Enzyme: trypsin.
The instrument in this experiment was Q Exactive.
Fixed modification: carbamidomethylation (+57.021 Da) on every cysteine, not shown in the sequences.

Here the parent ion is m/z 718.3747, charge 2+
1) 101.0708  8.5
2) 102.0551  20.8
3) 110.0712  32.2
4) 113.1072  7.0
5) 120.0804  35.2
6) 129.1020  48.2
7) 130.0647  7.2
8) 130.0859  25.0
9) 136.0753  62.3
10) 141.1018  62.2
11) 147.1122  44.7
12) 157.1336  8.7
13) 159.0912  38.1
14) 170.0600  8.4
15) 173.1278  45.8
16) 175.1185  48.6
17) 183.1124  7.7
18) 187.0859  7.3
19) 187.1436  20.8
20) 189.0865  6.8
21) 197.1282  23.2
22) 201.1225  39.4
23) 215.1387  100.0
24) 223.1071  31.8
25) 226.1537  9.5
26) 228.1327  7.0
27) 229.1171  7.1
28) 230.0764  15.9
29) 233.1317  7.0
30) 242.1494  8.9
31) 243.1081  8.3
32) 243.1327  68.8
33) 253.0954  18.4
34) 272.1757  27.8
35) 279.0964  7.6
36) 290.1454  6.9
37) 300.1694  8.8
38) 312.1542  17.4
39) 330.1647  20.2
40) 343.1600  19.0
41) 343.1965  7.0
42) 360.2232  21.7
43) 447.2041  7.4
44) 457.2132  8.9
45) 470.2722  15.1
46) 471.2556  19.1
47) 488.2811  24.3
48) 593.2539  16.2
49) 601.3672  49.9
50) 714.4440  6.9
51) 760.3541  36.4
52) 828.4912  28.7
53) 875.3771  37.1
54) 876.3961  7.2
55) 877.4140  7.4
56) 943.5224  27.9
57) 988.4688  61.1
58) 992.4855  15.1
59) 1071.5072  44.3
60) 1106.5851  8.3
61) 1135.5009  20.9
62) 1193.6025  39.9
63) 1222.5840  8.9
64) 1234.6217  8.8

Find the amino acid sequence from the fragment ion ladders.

For the precursor at m/z 718.3747 in charge state 2+, the neutral mass is 1434.735 Da.

y ions, from the C-terminus, starting at water plus a proton (19.018):
y1 147.1122: +128.0944 = K
y3 360.2232: +213.1110 = a gap that fits G + R, or N + V (order open)
y4 488.2811: +128.0579 = Q
y5 601.3672: +113.0861 = L/I
y6 714.4440: +113.0768 = L/I
y7 828.4912: +114.0472 = N
y8 943.5224: +115.0312 = D
y9 1106.5851: +163.0627 = Y
y10 1193.6025: +87.0174 = S
Last y ion to whole peptide (MH+): 242.14 = a gap that fits E + L/I, or K + N (order open)

The b-ion series, read from the N-terminus, with a start of 1.007 (one proton):
b2 243.1327: +242.1254 = a gap that fits E + L/I, or K + N (order open)
b3 330.1647: +87.0320 = S

Combined: [242.1254 Da]SYDNLLQ[213.1110 Da]K. These steps give only the mass of each gap. Read L as L or I.

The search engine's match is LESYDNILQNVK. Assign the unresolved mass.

LE weighs 242.127, for the gap of 242.1254.
NV weighs 213.111, for the gap of 213.1110.
Peptide mass: 1434.735 Da (calculated).

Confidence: 0.99
Peak annotations:
ion	m/z
y1	147.1122
y3	360.2232
y4	488.2811
y5	601.3672
y6	714.4440
y7	828.4912
y8	943.5224
y9	1106.5851
y10	1193.6025
b2	243.1327
b3	330.1647
y1-H2O	129.1020
y1-NH3	130.0859
y3-NH3	343.1965
y4-H2O	470.2722
y4-NH3	471.2556
b3-H2O	312.1542
a2	215.1387
internal-DNI	343.1600
immonium Q	101.0708
immonium E	102.0551
immonium Y	136.0753
Apparently also in the isolation window: IWM[Oxidation]LDNENLDR (2+), giving y1 175.1185, y2 290.1454, b2 300.1694, b3 447.2041, y6 760.3541, y7 875.3771, y8 988.4688, y9 1135.5009